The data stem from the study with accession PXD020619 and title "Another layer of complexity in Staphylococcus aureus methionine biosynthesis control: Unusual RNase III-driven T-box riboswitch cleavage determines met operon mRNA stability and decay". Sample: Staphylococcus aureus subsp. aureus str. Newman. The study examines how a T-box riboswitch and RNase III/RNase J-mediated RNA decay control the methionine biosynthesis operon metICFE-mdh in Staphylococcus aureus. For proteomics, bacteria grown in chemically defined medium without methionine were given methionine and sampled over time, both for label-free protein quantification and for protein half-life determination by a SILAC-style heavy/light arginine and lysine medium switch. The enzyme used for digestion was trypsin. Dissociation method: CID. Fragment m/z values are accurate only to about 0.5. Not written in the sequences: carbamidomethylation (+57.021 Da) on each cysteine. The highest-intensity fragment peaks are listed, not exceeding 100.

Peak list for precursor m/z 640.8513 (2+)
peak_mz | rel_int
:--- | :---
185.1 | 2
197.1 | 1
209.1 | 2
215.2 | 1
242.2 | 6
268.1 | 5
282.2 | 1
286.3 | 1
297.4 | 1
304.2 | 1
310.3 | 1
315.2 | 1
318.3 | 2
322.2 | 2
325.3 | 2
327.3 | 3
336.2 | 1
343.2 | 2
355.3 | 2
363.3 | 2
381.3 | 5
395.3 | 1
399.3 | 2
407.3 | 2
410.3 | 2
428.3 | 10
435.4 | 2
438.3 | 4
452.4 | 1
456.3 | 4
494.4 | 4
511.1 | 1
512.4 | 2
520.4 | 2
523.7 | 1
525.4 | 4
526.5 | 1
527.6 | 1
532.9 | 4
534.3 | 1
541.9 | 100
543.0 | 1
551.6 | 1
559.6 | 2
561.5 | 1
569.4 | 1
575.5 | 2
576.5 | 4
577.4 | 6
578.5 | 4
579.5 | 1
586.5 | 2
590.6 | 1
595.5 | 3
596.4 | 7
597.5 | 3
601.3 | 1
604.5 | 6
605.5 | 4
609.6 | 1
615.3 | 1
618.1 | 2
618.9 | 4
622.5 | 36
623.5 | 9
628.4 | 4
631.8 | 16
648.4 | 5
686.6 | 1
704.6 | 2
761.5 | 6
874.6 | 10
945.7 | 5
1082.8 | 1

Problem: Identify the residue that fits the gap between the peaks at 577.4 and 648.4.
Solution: Measured gap 71.0 versus residue mass 71.0: a match to alanine (A).

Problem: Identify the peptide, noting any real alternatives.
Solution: TPHALIAGATGSGK
Confidence: 99%
Could also be: none found

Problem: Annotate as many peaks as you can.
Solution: 577.4: y7, 648.4: y8, 874.6: y10, 945.7: y11, 541.9: y12++, 532.9: y12-H2O++, 631.8: precursor-H2O++